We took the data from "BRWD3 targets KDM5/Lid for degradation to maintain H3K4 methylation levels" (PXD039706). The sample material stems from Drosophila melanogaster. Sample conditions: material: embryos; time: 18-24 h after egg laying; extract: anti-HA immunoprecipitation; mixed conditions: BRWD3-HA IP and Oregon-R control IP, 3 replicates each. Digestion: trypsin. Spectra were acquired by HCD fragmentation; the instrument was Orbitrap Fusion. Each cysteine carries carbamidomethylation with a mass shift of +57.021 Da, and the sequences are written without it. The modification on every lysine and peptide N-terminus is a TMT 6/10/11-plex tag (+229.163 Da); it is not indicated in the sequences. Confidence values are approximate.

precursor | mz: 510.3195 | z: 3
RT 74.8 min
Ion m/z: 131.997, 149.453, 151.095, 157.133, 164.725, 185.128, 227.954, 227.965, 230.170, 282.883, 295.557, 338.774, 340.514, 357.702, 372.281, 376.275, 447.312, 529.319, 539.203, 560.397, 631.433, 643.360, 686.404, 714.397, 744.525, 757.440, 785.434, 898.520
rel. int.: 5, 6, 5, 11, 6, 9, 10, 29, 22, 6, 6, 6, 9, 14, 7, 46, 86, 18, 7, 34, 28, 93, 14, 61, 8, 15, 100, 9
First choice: GLENAALALAK
Certainty: confident
Mods: only the fixed ones
Theoretical neutral mass: 1527.9390 Da
Matched intensity: 82%
Cleavages seen: 8 of 10
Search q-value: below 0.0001
Precursor neutral mass: 1527.937 Da
Residues whose order the peaks leave open: G1-E3
Ions assigned: b6 = 785.434; b4 = 643.360; y2 = 447.312; b5 = 714.397; y1 = 376.275; y3 = 560.397; y4 = 631.433; tag ion = 230.170; b3 = 529.319; a6 = 757.440; a5 = 686.404; int AL-CO = 157.133; int AL = 185.128; b7 = 898.520; a2 = 372.281